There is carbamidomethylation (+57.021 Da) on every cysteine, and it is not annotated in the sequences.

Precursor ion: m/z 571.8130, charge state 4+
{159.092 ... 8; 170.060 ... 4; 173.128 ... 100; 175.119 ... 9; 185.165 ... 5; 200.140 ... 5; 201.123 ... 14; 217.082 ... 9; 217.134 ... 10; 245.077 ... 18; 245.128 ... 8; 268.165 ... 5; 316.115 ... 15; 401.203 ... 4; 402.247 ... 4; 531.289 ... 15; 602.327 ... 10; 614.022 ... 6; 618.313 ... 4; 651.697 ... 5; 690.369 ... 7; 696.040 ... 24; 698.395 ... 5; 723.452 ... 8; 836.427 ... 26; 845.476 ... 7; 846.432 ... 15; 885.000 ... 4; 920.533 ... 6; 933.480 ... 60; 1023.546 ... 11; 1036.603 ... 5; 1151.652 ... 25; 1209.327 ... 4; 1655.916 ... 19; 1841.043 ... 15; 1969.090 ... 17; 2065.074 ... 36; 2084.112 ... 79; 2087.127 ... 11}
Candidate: SLDEAILRPLDKPFSAEGGLR
Confidence: 99%
Modifications: none
Chemical formula: C101H166N28O32
Calculated monoisotopic mass: 2283.2223 Da
Precursor error: +0.3 ppm
Matched intensity: 67%
Bonds covered: 11 of 20
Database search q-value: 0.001
Protein: Phosphogluconate dehydratase (edd, P31961)
Location: 401-421
Organism: Pseudomonas aeruginosa
Residues whose order the peaks leave open: S1-L2, L7-K12, F14-S15, G18-L20
Assigned peaks: 173.128 a2, 175.119 y1, 201.123 b2, 217.082 int(DE-CO), 217.134 int(PF-CO), 245.077 int(DE), 245.128 int(PF), 316.115 int(DEA), 402.247 y4, 531.289 y5, 602.327 y6, 614.022 y17^3, 836.427 y8, 885.000 y16^2, 920.533 y17^2, 933.480 y9, 1655.916 y15, 1969.090 y18, 2084.112 y19

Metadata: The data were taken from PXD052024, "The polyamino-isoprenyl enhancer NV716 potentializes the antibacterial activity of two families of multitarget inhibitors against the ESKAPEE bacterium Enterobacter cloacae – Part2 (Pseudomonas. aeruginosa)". Sample source (organism): Pseudomonas aeruginosa BWHPSA046. Conditions of this sample: strain: PAO1; material: total cell lysate; extract: streptavidin enrichment of desthiobiotin-clicked proteins. enzyme=trypsin. The mass spectrometer was Q Exactive Plus. Fragments with a clear isotope pattern were recalculated as singly charged ions.